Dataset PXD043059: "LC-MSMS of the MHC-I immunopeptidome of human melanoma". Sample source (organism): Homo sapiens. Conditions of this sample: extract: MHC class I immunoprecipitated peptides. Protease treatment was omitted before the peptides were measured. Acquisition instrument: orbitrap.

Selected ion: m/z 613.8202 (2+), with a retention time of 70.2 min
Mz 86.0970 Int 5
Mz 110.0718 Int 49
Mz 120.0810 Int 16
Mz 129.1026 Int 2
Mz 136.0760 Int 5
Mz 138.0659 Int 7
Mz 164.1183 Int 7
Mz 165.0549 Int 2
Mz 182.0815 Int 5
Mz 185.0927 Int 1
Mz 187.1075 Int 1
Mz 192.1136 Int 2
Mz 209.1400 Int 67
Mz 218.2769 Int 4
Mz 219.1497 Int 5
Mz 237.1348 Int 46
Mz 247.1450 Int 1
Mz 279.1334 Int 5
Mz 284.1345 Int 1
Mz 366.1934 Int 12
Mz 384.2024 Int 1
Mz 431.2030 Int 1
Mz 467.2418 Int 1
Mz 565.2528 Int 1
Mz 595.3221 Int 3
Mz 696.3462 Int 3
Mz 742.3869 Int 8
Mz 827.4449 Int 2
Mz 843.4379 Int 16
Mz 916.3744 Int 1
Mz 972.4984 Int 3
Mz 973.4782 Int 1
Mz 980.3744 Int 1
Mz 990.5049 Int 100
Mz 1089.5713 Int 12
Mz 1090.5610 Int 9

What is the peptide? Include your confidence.
HVFTFGSRLY
Match confidence: confident
Runners-up: nothing close

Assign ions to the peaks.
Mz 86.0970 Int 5 imm. L/I
Mz 110.0718 Int 49 imm. H
Mz 120.0810 Int 16 imm. F
Mz 129.1026 Int 2 n/a
Mz 136.0760 Int 5 imm. Y
Mz 138.0659 Int 7 n/a
Mz 164.1183 Int 7 n/a
Mz 165.0549 Int 2 n/a
Mz 182.0815 Int 5 y(1)
Mz 185.0927 Int 1 n/a
Mz 187.1075 Int 1 n/a
Mz 192.1136 Int 2 n/a
Mz 209.1400 Int 67 a(2)
Mz 218.2769 Int 4 n/a
Mz 219.1497 Int 5 int. VF-CO
Mz 237.1348 Int 46 b(2)
Mz 247.1450 Int 1 int. VF
Mz 279.1334 Int 5 n/a
Mz 284.1345 Int 1 n/a
Mz 366.1934 Int 12 b(3)-H2O
Mz 384.2024 Int 1 b(3)
Mz 431.2030 Int 1 n/a
Mz 467.2418 Int 1 b(4)-H2O
Mz 565.2528 Int 1 n/a
Mz 595.3221 Int 3 y(5)
Mz 696.3462 Int 3 n/a
Mz 742.3869 Int 8 y(6)
Mz 827.4449 Int 2 n/a
Mz 843.4379 Int 16 y(7)
Mz 916.3744 Int 1 n/a
Mz 972.4984 Int 3 y(8)-H2O
Mz 973.4782 Int 1 y(8)-NH3
Mz 980.3744 Int 1 n/a
Mz 990.5049 Int 100 y(8)
Mz 1089.5713 Int 12 y(9)
Mz 1090.5610 Int 9 n/a

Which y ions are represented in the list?
y1, y5, y6, y7, y8 and y9.

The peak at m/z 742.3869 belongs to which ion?
That's y(6) at m/z 742.3869, in other words the last 6 residues (FGSRLY), charge 1+.

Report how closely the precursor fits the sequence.
Calculation gives m/z 613.8195, hence an error of +1.2 ppm.

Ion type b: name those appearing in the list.
b2 and b3.